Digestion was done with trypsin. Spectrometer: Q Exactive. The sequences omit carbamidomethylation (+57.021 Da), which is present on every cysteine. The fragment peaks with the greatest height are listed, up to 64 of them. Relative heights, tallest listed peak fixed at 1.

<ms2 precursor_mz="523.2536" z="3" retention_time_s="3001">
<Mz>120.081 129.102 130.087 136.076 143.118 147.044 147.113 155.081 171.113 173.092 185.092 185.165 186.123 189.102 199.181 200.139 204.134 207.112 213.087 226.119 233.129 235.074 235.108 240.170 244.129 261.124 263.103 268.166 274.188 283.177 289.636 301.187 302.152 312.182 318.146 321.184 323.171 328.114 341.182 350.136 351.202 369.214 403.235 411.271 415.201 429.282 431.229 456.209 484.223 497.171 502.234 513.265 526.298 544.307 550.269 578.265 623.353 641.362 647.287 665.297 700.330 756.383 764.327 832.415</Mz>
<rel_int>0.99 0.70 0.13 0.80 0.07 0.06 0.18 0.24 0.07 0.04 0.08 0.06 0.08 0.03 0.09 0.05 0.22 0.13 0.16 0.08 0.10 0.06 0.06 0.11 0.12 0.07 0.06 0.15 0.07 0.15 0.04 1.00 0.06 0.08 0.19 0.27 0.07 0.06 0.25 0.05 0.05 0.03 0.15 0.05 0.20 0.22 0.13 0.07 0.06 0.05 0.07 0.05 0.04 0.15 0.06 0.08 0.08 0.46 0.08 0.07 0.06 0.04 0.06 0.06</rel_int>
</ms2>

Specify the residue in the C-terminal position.
Lysine (K)

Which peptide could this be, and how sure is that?
YPGIM(+15.99)SFDPDKPGK, 0.95

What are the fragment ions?
147.11 is y_1, 204.13 is y_2, 301.19 is y_3, 429.28 is y_4, 544.31 is y_5, 641.36 is y_6, 321.18 is y_6(2+), 756.38 is y_7, 261.12 is b_2, 318.15 is b_3, 431.23 is b_4, 578.27 is b_5, 665.30 is b_6, 129.10 is y_1-H2O, 130.09 is y_1-NH3, 186.12 is y_2-H2O, 283.18 is y_3-H2O, 411.27 is y_4-H2O, 526.30 is y_5-H2O, 623.35 is y_6-H2O, 312.18 is y_6-H2O(2+), 647.29 is b_6-H2O, 233.13 is a_2, 403.24 is a_4, 550.27 is a_5, 143.12 is internal GI-CO, 155.08 is internal PG, 171.11 is internal GI, 185.09 is internal DP-CO, 207.11 is internal SF-CO, 213.09 is internal DP, 235.07 is internal M(+15.99)S, 235.11 is internal SF, 244.13 is internal DK, 263.10 is internal FD, 268.17 is internal PGI, 328.11 is internal DPD, 341.18 is internal PDK, 350.14 is internal SFD, 415.20 is internal PGIM(+15.99), 456.21 is internal DPDK, 497.17 is internal M(+15.99)SFD, 502.23 is internal PGIM(+15.99)S, 120.08 is immonium F, 136.08 is immonium Y

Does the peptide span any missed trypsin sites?
It has none.

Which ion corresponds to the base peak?
m/z 301.187 corresponds to y_3, i.e. the last 3 residues (PGK), charge 1+.